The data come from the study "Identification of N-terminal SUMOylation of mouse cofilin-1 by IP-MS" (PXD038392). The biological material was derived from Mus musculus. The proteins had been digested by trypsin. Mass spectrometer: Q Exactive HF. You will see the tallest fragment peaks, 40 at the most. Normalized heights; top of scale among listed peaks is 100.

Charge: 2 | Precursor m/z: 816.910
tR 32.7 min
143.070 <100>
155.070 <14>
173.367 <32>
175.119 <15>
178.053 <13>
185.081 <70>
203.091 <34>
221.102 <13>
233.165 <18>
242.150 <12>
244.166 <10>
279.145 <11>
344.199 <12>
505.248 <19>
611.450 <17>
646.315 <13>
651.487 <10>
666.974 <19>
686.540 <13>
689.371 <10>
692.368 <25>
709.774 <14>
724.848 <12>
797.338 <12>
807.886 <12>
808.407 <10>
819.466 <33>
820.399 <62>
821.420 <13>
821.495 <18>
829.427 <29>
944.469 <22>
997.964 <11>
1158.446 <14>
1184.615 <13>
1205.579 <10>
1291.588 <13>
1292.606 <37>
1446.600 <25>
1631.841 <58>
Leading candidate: ALGVSNFN(+0.98)HFQIER (98%)
Modified residues: deamidation on N8; Formula: C73H109N21O22; Calculated monoisotopic mass: 1631.8056 Da; Share of listed intensity explained: 20%; Bonds covered: 8 of 13; Observed mass: 1631.805 Da
Fragment matches: 175.119 y1, 692.368 y5, 829.427 y6, 944.469 y7, 1205.579 y9, 1292.606 y10, 724.848 y12²⁺, 242.150 b3, 689.371 b7, 808.407 precursor-NH3²⁺